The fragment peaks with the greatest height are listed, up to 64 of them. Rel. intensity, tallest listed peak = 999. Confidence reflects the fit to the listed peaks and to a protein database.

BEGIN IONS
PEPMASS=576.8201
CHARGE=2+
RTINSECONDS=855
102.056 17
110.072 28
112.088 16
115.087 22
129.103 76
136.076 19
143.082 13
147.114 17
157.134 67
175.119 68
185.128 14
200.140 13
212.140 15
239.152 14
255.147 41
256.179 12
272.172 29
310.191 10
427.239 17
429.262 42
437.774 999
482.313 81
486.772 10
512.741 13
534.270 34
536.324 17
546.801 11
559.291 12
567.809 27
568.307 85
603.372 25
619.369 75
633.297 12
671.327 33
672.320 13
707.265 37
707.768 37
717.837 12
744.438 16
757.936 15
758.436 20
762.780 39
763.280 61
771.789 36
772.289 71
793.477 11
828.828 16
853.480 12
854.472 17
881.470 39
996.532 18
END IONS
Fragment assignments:
ion	m/z
y1 +R	175.12
y2 +P	272.17
y4 +PL	482.31
y5 +H	619.37
y5++	310.19
y7++ +VR	437.77
b4	534.27
b5 +H	671.33
b7 +PL	881.47
y2-NH3	255.15
y7-NH3++	429.26
y8-NH3++	486.77
precursor-H2O++	567.81
precursor-NH3++	568.31
VR internal	256.18
imm H	110.07
imm R-NH3	112.09
imm Y	136.08
Peptide: YDVRHPLPR, 98%
PTMs: none | Bonds covered: 5 of 8 | Source protein: N(4)-bis(aminopropyl)spermidine synthase (bpsA, A0A1M6B2Q3) | Stretches of unproven order: Y1-D2, V3-R4, P6-L7

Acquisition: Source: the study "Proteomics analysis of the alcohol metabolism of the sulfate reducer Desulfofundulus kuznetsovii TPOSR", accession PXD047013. Species: Desulfofundulus sp. TPOSR. Sample conditions: strain: TPOSR (DSM 110707); genome: GCF_011393055.1; material: cells; treatment: lactate (20 mM) as electron donor; time: mid-exponential phase. Digestion: trypsin. The peptide ions were fragmented by HCD; the mass spectrometer was Orbitrap Exploris 480.